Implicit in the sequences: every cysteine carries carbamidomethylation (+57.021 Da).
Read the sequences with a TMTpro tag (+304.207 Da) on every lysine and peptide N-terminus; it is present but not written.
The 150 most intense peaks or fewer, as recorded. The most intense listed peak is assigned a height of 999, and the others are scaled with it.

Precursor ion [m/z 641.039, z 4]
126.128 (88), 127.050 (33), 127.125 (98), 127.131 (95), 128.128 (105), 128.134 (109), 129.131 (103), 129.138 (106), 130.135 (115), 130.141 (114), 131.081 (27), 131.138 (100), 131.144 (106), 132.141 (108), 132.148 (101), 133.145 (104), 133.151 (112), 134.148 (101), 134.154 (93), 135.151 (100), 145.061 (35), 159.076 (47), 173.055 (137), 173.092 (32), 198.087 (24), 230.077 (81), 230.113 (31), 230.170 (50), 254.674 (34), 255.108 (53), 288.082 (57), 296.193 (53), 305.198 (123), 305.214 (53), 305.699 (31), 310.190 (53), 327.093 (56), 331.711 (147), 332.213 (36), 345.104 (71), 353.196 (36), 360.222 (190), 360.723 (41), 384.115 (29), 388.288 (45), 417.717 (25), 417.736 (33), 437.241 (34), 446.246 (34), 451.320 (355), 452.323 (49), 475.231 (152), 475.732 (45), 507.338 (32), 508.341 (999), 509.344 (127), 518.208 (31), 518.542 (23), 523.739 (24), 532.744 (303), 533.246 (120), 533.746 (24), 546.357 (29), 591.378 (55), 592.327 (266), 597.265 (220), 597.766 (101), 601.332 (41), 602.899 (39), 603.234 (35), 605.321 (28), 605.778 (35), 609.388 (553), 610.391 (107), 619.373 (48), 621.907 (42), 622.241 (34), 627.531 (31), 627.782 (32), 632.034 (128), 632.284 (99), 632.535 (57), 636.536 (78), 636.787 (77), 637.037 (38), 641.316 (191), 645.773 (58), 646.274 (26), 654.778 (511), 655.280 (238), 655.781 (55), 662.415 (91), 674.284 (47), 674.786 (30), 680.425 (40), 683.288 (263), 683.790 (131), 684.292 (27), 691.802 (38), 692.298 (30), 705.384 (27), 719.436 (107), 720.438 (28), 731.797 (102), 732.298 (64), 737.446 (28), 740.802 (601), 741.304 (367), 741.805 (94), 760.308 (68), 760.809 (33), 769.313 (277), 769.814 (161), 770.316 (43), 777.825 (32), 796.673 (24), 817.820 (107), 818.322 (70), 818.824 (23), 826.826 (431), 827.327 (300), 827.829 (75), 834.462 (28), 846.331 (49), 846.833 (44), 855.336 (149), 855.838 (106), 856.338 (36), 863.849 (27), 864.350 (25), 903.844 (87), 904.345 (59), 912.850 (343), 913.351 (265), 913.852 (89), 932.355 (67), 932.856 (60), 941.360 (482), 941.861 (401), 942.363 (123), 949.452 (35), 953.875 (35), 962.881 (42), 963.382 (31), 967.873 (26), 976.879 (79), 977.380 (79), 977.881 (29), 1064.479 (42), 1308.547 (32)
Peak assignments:
mz,ion
126.128,tag reporter
127.125,tag reporter
127.131,tag reporter
128.128,tag reporter
128.134,tag reporter
129.131,tag reporter
129.138,tag reporter
130.135,tag reporter
130.141,tag reporter
131.081,internal-TG-CO
131.138,tag reporter
131.144,tag reporter
132.141,tag reporter
132.148,tag reporter
133.145,tag reporter
133.151,tag reporter
134.148,tag reporter
134.154,tag reporter
135.151,tag reporter
145.061,internal-DG-CO
159.076,internal-TG
173.055,internal-DG
173.092,internal-AT
230.077,internal-GDG
230.113,internal-GAT
254.674,y2²⁺
288.082,internal-DGD
296.193,y3-H2O²⁺
305.198,y3²⁺
305.214,intact tag
305.699,y3²⁺+i
331.711,y4-H2O²⁺
332.213,y4-H2O²⁺+i
345.104,internal-DGDG
353.196,b3²⁺
360.222,y5-H2O²⁺
360.723,y5-H2O²⁺+i
417.717,b4²⁺
417.736,y6-H2O²⁺
446.246,y7-H2O²⁺
451.320,y1
452.323,y1+i
475.231,b5²⁺
475.732,b5²⁺+i
508.341,y2
509.344,y2+i
523.739,b6-H2O²⁺
532.744,b6²⁺
533.246,b6²⁺+i
533.746,b6²⁺+2i
591.378,y3-H2O
597.265,b7²⁺
597.766,b7²⁺+i
609.388,y3
610.391,y3+i
636.536,precursor-H2O⁴⁺
636.787,precursor-NH3⁴⁺
637.037,precursor-NH3⁴⁺+i
645.773,b8-H2O²⁺
646.274,b8-H2O²⁺+i
654.778,b8²⁺
655.280,b8²⁺+i
655.781,b8²⁺+2i
662.415,y4-H2O
674.284,b9-H2O²⁺
674.786,b9-H2O²⁺+i
680.425,y4
683.288,b9²⁺
683.790,b9²⁺+i
684.292,b9²⁺+2i
705.384,b3
719.436,y5-H2O
720.438,y5-H2O+i
731.797,b10-H2O²⁺
732.298,b10-H2O²⁺+i
737.446,y5
740.802,b10²⁺
741.304,b10²⁺+i
741.805,b10²⁺+2i
760.308,b11-H2O²⁺
760.809,b11-H2O²⁺+i
769.313,b11²⁺
769.814,b11²⁺+i
770.316,b11²⁺+2i
817.820,b12-H2O²⁺
818.322,b12-H2O²⁺+i
818.824,b12-H2O²⁺+2i
826.826,b12²⁺
827.327,b12²⁺+i
827.829,b12²⁺+2i
834.462,y6-H2O
846.331,b13-H2O²⁺
846.833,b13-H2O²⁺+i
855.336,b13²⁺
855.838,b13²⁺+i
856.338,b13²⁺+2i
903.844,b14-H2O²⁺
904.345,b14-H2O²⁺+i
912.850,b14²⁺
913.351,b14²⁺+i
913.852,b14²⁺+2i
932.355,b15-H2O²⁺
932.856,b15-H2O²⁺+i
941.360,b15²⁺
941.861,b15²⁺+i
942.363,b15²⁺+2i
949.452,b5
967.873,b16-H2O²⁺
976.879,b16²⁺
977.380,b16²⁺+i
977.881,b16²⁺+2i
1064.479,b6
1308.547,b8
Peptide: ERDEDDEDGDGDGDGATGK, probability 0.98
Modifications: only the fixed ones
Elemental formula: C88[13C]14H159N25[15N]4O47
Theoretical neutral mass: 2560.1294 Da
Bond coverage: 16 of 18
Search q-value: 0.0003
From protein: Methionine aminopeptidase 2 (METAP2, P50579)
Position in protein: 80-98
Species: Homo sapiens
Order taken from the database: E1-D3

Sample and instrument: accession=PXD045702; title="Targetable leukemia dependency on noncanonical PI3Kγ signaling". Sampled organism(s): Homo sapiens. Sample conditions: extract: phosphopeptide enrichment (Fe-NTA). Cleaved with trypsin. Instrument: Orbitrap Fusion Lumos, HCD.